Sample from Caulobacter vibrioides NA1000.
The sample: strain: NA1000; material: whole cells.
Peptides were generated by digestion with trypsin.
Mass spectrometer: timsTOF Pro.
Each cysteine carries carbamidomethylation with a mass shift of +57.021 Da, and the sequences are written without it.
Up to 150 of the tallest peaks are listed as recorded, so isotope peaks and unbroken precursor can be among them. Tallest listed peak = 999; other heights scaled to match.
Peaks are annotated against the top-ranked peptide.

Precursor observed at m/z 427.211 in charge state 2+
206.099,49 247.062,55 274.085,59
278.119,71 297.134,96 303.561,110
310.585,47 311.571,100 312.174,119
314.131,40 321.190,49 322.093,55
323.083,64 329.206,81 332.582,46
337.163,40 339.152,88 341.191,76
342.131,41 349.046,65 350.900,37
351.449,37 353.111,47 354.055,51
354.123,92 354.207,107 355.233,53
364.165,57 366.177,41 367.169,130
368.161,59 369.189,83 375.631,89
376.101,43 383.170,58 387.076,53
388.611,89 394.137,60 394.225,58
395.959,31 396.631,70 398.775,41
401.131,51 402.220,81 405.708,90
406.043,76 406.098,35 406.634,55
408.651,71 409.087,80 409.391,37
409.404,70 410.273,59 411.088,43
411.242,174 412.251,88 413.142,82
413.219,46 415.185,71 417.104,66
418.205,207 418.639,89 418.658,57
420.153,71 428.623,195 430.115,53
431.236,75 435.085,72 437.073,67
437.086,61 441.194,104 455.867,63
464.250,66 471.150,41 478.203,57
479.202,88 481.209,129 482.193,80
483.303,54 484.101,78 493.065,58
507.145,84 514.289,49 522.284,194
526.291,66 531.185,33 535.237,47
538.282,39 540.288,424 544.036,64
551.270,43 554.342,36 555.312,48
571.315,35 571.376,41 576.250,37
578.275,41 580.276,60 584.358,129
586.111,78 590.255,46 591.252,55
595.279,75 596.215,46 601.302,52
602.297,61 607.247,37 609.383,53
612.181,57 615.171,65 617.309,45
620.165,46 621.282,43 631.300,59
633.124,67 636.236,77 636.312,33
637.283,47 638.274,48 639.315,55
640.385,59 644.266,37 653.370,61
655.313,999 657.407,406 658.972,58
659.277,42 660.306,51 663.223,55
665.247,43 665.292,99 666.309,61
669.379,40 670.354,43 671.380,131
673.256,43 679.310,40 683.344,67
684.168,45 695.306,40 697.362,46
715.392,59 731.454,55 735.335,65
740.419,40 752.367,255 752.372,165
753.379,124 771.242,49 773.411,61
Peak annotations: [(312.174, "y2"), (314.131, "b3"), (342.131, "internal-PDE"), (366.177, "internal-EVH"), (394.225, "y3-NH3"), (411.242, "y3"), (418.205, "p-H2O++"), (441.194, "internal-PDEV"), (522.284, "y4-H2O"), (540.288, "y4"), (638.274, "y5-NH3"), (655.313, "y5"), (679.310, "b6"), (735.335, "y6-NH3"), (752.367, "y6")]
Suggested sequence: TPDEVHR - 99%
Modified residues: none
Formula: C35H56N12O13
Monoisotopic mass: 852.4090 Da
Explained intensity: 24%
Protein: DUF885 domain-containing protein (CCNA_02093, A0A0H3C9R8)
Organism: Caulobacter vibrioides